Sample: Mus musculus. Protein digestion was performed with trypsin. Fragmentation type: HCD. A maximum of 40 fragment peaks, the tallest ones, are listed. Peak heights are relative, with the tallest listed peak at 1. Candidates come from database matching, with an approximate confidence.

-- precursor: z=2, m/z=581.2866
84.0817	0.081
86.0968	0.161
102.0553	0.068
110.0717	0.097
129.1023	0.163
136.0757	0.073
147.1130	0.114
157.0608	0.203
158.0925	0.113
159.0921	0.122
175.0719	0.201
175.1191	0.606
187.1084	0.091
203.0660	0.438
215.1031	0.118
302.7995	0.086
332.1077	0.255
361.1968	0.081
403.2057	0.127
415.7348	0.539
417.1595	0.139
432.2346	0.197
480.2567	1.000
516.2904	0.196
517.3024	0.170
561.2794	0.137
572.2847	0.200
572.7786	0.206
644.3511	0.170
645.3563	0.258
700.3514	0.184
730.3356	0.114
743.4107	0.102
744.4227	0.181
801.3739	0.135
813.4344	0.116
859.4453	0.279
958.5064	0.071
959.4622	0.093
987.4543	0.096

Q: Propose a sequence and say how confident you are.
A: SDELREAWR (prob. 99%)

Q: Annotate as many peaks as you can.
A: 480.2567 = y7 2+; 175.1191 = y1; 415.7348 = y6 2+; 203.0660 = b2; 332.1077 = b3; 175.0719 = a2; 572.2847 = p-H2O 2+; 432.2346 = y3; 700.3514 = y5-NH3; 86.0968 = Imm-L/I; 561.2794 = y4; 801.3739 = b7; 159.0921 = Imm-W; 813.4344 = y6-NH3; 730.3356 = b6; 158.0925 = y1-NH3; 987.4543 = b8; 959.4622 = a8; 361.1968 = y2; 102.0553 = Imm-E

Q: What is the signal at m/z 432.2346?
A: m/z 432.2346 is assigned as y3, that is, the last 3 residues (AWR), charge 1+.